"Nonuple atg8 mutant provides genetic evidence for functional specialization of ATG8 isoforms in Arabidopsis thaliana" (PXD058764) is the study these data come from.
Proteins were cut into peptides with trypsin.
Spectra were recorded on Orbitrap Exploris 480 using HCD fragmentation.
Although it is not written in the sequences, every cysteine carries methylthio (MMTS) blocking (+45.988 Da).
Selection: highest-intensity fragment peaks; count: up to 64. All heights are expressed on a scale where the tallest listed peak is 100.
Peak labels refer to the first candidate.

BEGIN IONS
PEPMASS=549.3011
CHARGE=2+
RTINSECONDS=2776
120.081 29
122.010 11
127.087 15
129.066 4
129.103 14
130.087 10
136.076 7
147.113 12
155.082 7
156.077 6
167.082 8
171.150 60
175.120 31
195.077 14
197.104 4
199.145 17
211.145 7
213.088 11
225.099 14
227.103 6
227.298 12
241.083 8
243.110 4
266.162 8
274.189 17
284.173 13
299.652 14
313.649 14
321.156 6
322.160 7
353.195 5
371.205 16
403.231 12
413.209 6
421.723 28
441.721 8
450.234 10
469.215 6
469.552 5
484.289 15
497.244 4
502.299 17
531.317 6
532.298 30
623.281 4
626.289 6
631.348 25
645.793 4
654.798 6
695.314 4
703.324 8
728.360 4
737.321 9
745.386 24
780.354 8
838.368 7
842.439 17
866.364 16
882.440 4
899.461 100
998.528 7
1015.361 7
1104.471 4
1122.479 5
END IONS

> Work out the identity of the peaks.
  175.120 y1 +R
  274.189 y2 +V
  403.231 y3 +E
  502.299 y4 +V
  631.348 y5 +E
  745.386 y6 +N
  842.439 y7 +P
  421.723 y7^2+
  899.461 y8 +G
  450.234 y8^2+
  998.528 y9 +V
  199.145 b2 +VV
  484.289 y4-18
  728.360 y6-17
  413.209 y7-17^2+
  882.440 y8-17
  441.721 y8-17^2+
  171.150 a2
  127.087 int(GP-28)
  155.082 int(GP)

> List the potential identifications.
#1 VVGPNEVEVR	0.99

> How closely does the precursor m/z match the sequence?
Theoretical m/z 549.3011; mass error 0.0 ppm.